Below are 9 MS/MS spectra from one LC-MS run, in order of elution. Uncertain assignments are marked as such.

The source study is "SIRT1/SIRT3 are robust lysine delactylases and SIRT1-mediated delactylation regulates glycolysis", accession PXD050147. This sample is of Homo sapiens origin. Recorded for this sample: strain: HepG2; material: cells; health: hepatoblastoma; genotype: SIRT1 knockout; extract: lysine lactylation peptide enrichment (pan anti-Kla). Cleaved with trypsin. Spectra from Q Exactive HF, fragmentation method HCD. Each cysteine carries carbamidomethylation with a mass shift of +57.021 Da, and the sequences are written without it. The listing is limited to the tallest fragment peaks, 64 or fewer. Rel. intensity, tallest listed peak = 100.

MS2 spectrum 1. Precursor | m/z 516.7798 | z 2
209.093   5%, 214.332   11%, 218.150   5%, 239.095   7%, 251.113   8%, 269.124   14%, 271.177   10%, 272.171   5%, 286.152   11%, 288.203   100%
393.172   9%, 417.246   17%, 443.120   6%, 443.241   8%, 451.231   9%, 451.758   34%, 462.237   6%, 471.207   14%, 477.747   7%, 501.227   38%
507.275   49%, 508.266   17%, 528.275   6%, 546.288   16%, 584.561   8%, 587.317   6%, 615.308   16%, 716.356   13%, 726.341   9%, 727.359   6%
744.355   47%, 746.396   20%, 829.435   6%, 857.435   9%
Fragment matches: b2-NH3 = 269.124, y2-NH3 = 271.177, b2 = 286.152, y2 = 288.203, y3 = 417.246, y6-NH3^2 = 443.241, y6^2 = 451.758, parent-H2O^2 = 507.275, y4-H2O = 528.275, y4 = 546.288, a4 = 587.317, b4 = 615.308, a5 = 716.356, b5-H2O = 726.341, b5 = 744.355, y5 = 746.396, b6 = 857.435
Assignment: ERK[+72.0211]EELR at M+1
Chance of being right: 80%
Competing matches: ERK[+72.0211]EEIR at M+1 (10%)
These differ only by I and L, which have the same mass.

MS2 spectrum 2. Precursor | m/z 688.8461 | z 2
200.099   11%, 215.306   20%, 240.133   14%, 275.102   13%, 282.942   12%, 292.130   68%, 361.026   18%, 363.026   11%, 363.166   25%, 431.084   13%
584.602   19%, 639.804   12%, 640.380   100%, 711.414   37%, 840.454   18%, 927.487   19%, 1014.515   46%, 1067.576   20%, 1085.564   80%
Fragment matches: b2-NH3 = 275.102, b2 = 292.130, b3 = 363.166, y5 = 640.380, y6 = 711.414, y7 = 840.454, y8 = 927.487, y9 = 1014.515, y10 = 1085.564
Assignment: YQASSEAPPAK[+72.0211]R
Chance of being right: 85%

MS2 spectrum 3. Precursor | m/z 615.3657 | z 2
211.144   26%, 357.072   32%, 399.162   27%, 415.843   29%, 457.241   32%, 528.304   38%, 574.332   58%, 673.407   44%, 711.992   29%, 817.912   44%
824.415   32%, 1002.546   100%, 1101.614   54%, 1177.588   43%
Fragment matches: b2-NH3 = 211.144, y4-H2O = 457.241, b9^2 = 528.304, y5 = 574.332, y8 = 1002.546, y9 = 1101.614
Assignment: KVEK[+72.0211]VVVSNR
Chance of being right: 85%

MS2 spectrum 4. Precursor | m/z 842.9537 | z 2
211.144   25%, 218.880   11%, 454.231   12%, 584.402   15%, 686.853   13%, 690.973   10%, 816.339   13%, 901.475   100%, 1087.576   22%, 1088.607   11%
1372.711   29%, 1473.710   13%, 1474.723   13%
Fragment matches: b2 = 211.144, y12^2 = 686.853, y7 = 901.475, y9 = 1087.576, y12 = 1372.711
Assignment: LPTPTSSVPAQK[+72.0211]TER at M+1
Chance of being right: 40%

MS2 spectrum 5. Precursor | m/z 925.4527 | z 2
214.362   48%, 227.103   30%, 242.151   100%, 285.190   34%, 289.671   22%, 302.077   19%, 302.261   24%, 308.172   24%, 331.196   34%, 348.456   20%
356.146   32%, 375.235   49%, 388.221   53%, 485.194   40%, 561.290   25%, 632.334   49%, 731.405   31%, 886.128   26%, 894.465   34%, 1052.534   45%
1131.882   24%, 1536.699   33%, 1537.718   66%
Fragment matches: int(PE) = 227.103, b3 = 242.151, int(PEE) = 356.146, y2 = 375.235, y4 = 561.290, y5 = 632.334, y6 = 731.405, y7 = 894.465, y9 = 1052.534, y13 = 1536.699
Assignment: LGAAPEEESAYVAGEK[+72.0211]R at M+1
Chance of being right: 90%

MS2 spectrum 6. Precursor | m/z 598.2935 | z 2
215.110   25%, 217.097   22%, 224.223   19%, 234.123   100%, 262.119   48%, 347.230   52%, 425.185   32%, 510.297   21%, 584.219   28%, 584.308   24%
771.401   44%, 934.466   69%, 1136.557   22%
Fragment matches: a2 = 234.123, b2 = 262.119, y2 = 347.230, b3 = 425.185, y3 = 510.297, y5 = 771.401, y6 = 934.466
Assignment: NFYFNYK[+72.0211]K
Chance of being right: 65%
Competing matches: NFYFNYKK[+72.0211] (10%)
Too few site-determining ions to place the modification firmly.

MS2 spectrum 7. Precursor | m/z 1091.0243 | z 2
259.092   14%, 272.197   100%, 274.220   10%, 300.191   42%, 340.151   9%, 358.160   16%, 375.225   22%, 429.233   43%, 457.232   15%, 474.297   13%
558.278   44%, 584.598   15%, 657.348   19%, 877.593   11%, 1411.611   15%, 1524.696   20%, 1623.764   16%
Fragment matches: int(EE) = 259.092, a2 = 272.197, b2 = 300.191, int(VEE-H2O) = 340.151, int(VEE) = 358.160, y3 = 375.225, b3 = 429.233, int(VEEV) = 457.232, y4 = 474.297, b4 = 558.278, b5 = 657.348, y11 = 1411.611, y12 = 1524.696, y13 = 1623.764
Assignment: K[+72.0211]VEEVLEEEEEEYVVEK
Chance of being right: 40%

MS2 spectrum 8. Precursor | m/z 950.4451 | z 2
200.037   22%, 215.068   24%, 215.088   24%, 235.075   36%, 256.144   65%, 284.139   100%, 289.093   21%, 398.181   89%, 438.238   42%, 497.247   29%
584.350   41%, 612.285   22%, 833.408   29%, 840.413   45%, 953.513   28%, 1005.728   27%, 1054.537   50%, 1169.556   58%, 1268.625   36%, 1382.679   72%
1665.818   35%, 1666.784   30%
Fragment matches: b2 = 235.075, int(PW-CO) = 256.144, int(PW) = 284.139, int(PWN) = 398.181, y4 = 438.238, int(PWNV) = 497.247, y14^2 = 833.408, y7 = 840.413, y9 = 1054.537, y10 = 1169.556, y11 = 1268.625, y12 = 1382.679, y14 = 1665.818
Assignment: SM[+15.9949]PWNVDTLSK[+72.0211]DGFSK
Chance of being right: 40%

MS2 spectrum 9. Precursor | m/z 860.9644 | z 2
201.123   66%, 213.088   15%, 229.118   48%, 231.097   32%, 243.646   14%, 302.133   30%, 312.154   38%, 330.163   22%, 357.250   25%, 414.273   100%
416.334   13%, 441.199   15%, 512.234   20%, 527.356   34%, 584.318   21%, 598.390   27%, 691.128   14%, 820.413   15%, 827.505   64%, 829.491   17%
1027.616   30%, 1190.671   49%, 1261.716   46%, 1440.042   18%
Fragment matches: a2 = 201.123, int(TE-H2O) = 213.088, b2 = 229.118, int(TE) = 231.097, int(TEA) = 302.133, b3-H2O = 312.154, b3 = 330.163, y3 = 357.250, y4 = 414.273, b4-H2O = 441.199, b5-H2O = 512.234, y5 = 527.356, y6 = 598.390, y8 = 827.505, y9 = 1027.616, y10 = 1190.671, y11 = 1261.716
Assignment: DLTEAYK[+72.0211]TQALGPLK at M+1
Chance of being right: 90%